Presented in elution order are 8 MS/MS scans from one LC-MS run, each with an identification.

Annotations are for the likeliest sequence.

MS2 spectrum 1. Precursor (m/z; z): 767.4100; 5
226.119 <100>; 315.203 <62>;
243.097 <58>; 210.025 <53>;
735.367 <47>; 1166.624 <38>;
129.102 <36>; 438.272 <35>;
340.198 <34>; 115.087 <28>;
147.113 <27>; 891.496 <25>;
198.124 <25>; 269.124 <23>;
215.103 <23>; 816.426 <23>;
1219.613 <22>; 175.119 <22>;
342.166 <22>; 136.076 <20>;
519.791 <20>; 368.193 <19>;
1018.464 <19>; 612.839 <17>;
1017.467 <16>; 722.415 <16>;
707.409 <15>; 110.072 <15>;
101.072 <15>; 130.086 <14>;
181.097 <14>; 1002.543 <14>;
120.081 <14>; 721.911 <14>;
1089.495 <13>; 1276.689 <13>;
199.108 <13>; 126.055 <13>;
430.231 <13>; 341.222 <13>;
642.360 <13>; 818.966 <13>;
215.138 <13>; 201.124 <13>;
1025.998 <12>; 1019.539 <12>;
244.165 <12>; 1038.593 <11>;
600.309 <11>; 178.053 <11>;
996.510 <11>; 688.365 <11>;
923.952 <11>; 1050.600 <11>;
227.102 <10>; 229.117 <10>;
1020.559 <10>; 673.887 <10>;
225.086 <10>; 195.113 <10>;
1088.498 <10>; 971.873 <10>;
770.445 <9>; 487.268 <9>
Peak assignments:
101.072	imm(Q)
110.072	imm(H)
129.102	y1-H2O
130.086	y1-NH3
147.113	y1
215.103	a2
225.086	b2-H2O
243.097	b2
244.165	y2
341.222	y3
342.166	b3
438.272	y4
519.791	y10^2+
707.409	y7
721.911	y14^2+
722.415	y14^2+ 13C
770.445	y15^2+
818.966	y16^2+
1020.559	y10-H2O
1025.998	b18-H2O^2+
Suggested sequence: [Acetyl]-AEVEPQPQPEPTPVREEIKPPPPPLPPHPATPPPK
Estimated confidence: 0.90
Share of listed intensity explained: 30% | Organism: Homo sapiens

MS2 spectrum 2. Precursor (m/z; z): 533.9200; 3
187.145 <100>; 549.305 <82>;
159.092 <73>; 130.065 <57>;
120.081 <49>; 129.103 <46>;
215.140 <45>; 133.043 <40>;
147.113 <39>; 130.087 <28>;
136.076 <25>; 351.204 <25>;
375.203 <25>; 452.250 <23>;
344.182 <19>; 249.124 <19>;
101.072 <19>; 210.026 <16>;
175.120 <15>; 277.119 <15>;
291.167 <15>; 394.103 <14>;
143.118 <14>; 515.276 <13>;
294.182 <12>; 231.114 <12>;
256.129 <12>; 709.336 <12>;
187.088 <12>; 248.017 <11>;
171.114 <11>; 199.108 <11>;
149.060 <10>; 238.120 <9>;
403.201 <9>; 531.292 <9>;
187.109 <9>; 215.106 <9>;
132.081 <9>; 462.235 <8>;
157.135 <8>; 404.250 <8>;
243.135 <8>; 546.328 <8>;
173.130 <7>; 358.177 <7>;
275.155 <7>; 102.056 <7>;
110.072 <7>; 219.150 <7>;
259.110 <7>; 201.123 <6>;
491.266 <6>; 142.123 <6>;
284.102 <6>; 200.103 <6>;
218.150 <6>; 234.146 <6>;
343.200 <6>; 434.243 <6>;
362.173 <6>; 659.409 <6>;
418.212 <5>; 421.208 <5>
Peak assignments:
120.081	imm(F)
129.103	y1-H2O
130.087	y1-NH3
133.043	imm(C(cam))
147.113	y1
159.092	imm(W)
171.114	int PT-CO
187.145	a2
199.108	int PT
215.140	b2
238.120	int PTG-H2O
243.135	int IQ[Deamidated]
249.124	int Q[Deamidated]F-CO
256.129	int PTG
275.155	y5^2+
277.119	int Q[Deamidated]F
294.182	y2
344.182	b3
351.204	y3
362.173	int FVD
403.201	int PTGF
434.243	y4-H2O
452.250	y4
531.292	y5-H2O
549.305	y5
709.336	y6
Suggested sequence: TIQ[Deamidated]FVDWC[Carbamidomethyl]PTGFK
Estimated confidence: 0.95
Share of listed intensity explained: 63%

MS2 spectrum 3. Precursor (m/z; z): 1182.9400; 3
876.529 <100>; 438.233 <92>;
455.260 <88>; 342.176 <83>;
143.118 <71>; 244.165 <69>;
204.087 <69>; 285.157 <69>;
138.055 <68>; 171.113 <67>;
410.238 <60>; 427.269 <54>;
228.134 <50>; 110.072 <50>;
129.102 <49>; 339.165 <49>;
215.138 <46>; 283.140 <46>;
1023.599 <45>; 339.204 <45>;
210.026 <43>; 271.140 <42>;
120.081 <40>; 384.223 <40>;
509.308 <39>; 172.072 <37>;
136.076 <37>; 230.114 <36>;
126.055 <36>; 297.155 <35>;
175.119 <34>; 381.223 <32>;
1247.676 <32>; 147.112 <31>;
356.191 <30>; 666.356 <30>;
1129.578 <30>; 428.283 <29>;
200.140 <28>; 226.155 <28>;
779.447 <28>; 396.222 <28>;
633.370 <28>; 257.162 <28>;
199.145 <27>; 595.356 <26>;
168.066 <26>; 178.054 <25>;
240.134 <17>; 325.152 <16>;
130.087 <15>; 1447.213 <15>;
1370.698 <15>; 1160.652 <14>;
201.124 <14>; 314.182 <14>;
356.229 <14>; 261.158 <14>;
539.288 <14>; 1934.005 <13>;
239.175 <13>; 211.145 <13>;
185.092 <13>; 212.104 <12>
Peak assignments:
110.072	imm(H)
120.081	imm(F)
129.102	y1-H2O
130.087	y1-NH3
143.118	a2
147.112	y1
171.113	b2
172.072	int GN
199.145	int VV
200.140	a3
201.124	int VT
212.104	int QT-H2O
215.138	int LT
226.155	y2-H2O
228.134	b3
230.114	int QT
244.165	y2
271.140	int VGN
285.157	int GNI
314.182	a4
325.152	b4-NH3
342.176	b4
381.223	y3
384.223	int VGNI
427.269	a5
438.233	b5-NH3
455.260	b5
595.356	y5
633.370	int PALLTH
876.529	y8
1023.599	y9
1160.652	y10
1247.676	y11
1934.005	y17
Suggested sequence: AVGNIVTGTDEQTQVVLNC[Carbamidomethyl]DALSHFPALLTHPK selected as M+1
Estimated confidence: 0.85
Share of listed intensity explained: 61% | Organism: Homo sapiens

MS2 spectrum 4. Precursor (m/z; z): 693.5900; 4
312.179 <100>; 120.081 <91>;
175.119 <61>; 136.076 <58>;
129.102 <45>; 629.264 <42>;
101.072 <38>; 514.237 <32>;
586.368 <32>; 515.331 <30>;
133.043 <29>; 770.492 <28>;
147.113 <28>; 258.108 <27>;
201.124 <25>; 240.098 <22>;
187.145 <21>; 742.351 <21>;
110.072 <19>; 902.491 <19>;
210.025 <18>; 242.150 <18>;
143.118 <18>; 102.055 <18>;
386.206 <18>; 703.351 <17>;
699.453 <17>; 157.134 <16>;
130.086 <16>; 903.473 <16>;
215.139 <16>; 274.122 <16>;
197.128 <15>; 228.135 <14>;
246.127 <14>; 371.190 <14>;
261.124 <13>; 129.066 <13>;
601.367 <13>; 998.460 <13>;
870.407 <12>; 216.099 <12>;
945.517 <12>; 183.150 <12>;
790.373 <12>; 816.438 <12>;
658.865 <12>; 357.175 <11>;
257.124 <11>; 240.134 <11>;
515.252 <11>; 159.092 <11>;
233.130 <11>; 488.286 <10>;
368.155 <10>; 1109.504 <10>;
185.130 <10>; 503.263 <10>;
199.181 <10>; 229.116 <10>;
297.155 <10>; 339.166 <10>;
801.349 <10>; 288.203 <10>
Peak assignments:
101.072	imm(Q)
102.055	imm(E)
110.072	imm(H)
120.081	imm(F)
133.043	imm(C(cam))
175.119	y1
297.155	b3-H2O
312.179	y2
339.166	int QEV-H2O
357.175	int QEV
371.190	int EQL
386.206	b4
514.237	y4
629.264	y5
742.351	y6
790.373	b7
870.407	y7
998.460	y8
1109.504	y9-NH3
Suggested sequence: VSQAFEQLC[Carbamidomethyl]LLQEVQQQLN[Deamidated]SDHR
Estimated confidence: 0.90
Share of listed intensity explained: 42% | Organism: Homo sapiens

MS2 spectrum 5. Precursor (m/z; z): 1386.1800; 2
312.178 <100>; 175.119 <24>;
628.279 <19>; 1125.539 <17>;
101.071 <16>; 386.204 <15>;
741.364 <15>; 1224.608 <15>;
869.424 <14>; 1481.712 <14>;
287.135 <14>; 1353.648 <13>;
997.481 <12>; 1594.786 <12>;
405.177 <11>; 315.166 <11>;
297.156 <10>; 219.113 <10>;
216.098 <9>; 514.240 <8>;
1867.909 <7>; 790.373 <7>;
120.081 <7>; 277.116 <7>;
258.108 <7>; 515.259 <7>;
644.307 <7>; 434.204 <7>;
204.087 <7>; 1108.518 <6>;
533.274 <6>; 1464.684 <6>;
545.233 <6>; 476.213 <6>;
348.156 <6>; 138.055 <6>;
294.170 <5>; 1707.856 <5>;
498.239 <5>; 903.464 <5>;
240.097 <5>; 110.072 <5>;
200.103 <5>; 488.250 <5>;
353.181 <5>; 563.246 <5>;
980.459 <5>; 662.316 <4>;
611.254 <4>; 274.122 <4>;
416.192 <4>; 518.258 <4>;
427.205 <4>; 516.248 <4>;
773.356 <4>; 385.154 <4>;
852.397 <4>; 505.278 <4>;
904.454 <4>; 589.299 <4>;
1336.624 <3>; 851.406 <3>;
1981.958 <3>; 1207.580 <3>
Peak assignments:
101.071	imm(Q)
110.072	imm(H)
120.081	imm(F)
175.119	y1
200.103	int QA
216.098	int SQ
219.113	int AF
240.097	int EQ-H2O
258.108	int EQ
274.122	int LC[Carbamidomethyl]
277.116	int FE
287.135	int SQA
294.170	y2-H2O
297.156	b3-H2O
312.178	y2
315.166	b3
348.156	int AFE
386.204	b4
405.177	int FEQ
427.205	y3
434.204	int SQAF
476.213	int QAFE
505.278	a5
514.240	y4
515.259	b5-H2O
516.248	b5-NH3
518.258	int FEQL
533.274	b5
611.254	y5-NH3
628.279	y5
644.307	b6-H2O
662.316	b6
741.364	y6
790.373	b7
851.406	y7-H2O
852.397	y7-NH3
869.424	y7
903.464	b8
980.459	y8-NH3
997.481	y8
1108.518	y9-NH3
1125.539	y9
1207.580	y10-NH3
1224.608	y10
1336.624	y11-NH3
1353.648	y11
1464.684	y12-NH3
1481.712	y12
1594.786	y13
1867.909	y15
Suggested sequence: VSQAFEQLC[Carbamidomethyl]LLQEVQQQLNSDHR selected as M+1
Estimated confidence: 0.90
Share of listed intensity explained: 89% | Organism: Homo sapiens

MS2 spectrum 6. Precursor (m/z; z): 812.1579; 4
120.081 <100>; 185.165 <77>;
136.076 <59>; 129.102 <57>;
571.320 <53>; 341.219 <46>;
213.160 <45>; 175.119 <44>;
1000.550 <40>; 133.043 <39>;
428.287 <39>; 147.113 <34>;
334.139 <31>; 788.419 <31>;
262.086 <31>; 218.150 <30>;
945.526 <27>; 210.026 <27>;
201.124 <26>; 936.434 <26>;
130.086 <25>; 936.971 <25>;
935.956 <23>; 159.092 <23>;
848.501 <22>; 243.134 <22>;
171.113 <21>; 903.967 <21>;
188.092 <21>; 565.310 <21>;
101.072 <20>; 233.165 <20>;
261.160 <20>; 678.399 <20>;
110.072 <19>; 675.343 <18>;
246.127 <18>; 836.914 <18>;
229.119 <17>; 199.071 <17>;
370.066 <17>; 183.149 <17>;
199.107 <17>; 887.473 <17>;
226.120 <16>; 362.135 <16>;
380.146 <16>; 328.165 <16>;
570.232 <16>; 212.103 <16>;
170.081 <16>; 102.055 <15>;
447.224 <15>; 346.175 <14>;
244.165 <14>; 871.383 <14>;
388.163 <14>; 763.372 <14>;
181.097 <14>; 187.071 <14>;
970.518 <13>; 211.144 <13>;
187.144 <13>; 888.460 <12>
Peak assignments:
101.072	imm(Q)
102.055	imm(E)
110.072	imm(H)
120.081	imm(F)
129.102	y1-H2O
130.086	y1-NH3
133.043	imm(C(cam))
147.113	y1
185.165	a2
201.124	y2-NH3
213.160	b2
218.150	y2
328.165	int PTF-H2O
334.139	int GEF
346.175	int PTF
388.163	int C[Carbamidomethyl]IN
428.287	y4
447.224	int GEFL
763.372	y13^2+
788.419	b7
836.914	y14^2+
903.967	y16-CH4SO^2+
935.956	y16^2+
970.518	b9-H2O
1000.550	y9
Suggested sequence: LVGEFLEVTC[Carbamidomethyl]INPTFIC[Carbamidomethyl]DHPQIM[Oxidation]SPLAK
Estimated confidence: 0.90
Share of listed intensity explained: 48% | Organism: Homo sapiens

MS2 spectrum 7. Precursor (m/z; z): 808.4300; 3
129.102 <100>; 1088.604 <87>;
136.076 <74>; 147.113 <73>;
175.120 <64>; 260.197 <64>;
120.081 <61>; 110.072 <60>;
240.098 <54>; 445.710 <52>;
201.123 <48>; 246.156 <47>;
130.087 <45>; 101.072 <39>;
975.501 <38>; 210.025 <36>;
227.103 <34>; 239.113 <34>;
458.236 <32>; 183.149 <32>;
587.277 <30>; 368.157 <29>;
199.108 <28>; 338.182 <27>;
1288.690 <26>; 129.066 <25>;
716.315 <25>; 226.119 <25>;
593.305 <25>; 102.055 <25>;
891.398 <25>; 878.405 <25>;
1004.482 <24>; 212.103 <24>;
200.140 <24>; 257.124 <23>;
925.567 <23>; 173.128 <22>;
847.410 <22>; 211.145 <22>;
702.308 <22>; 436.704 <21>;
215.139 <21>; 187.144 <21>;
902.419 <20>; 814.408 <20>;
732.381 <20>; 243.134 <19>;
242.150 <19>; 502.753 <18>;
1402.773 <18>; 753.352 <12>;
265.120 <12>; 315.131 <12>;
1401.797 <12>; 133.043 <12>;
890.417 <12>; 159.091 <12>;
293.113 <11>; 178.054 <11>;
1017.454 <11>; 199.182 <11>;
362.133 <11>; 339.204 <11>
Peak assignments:
101.072	a1
102.055	imm(E)
110.072	imm(H)
129.102	y1-H2O
130.087	y1-NH3
147.113	y1
239.113	b2-H2O
240.098	b2-NH3
257.124	b2
260.197	y2
315.131	int QEG
338.182	int LSH
368.157	b3-NH3
445.710	b8-H2O^2+
502.753	b9-NH3^2+
732.381	y6
753.352	b7-H2O
847.410	y7
890.417	b8-H2O
891.398	b8-NH3
975.501	y8
1004.482	b9-NH3
1088.604	y9
1288.690	y11
1401.797	y12
Suggested sequence: QQQEGLSHLISIIKDDLEDIK selected as M+1
Estimated confidence: 0.85
Share of listed intensity explained: 48% | Organism: Homo sapiens

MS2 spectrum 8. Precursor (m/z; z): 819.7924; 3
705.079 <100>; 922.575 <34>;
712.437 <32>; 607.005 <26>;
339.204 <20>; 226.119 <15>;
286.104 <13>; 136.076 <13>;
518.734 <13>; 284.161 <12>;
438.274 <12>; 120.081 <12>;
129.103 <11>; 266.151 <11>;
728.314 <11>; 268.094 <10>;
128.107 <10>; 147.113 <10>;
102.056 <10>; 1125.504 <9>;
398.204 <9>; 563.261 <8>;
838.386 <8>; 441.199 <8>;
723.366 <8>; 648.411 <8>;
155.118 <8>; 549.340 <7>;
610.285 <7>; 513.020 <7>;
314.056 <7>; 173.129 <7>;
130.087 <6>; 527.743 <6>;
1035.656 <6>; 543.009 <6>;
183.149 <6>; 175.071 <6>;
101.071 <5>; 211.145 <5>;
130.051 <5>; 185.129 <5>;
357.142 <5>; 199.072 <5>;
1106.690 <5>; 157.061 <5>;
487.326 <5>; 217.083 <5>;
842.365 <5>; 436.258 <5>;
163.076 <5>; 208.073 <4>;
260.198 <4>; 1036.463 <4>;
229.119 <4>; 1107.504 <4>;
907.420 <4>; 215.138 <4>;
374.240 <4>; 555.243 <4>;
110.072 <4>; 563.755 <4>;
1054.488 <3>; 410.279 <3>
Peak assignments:
101.071	imm(Q)
102.056	imm(E)
128.107	a1
129.103	y1-H2O
130.087	y1-NH3
147.113	y1
266.151	b2-H2O
284.161	b2
339.204	int LPQ
374.240	y3
398.204	b3
436.258	int PLPQ
438.274	int PQLV
441.199	int PDLD
487.326	y4
549.340	int PLPQL
610.285	b5
648.411	int PLPQLV
712.437	y6
723.366	b6
838.386	b7
907.420	b8-H2O
922.575	y8
1035.656	y9
1036.463	b9-H2O
1106.690	y10
1107.504	b10-H2O
1125.504	b10
Suggested sequence: [Acetyl]-LQNPDLDSEALLALPLPQLVQK
Estimated confidence: 0.99
Share of listed intensity explained: 44% | Organism: Homo sapiens

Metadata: The analysed material came from Homo sapiens. Enzyme: trypsin. Fragmented using HCD.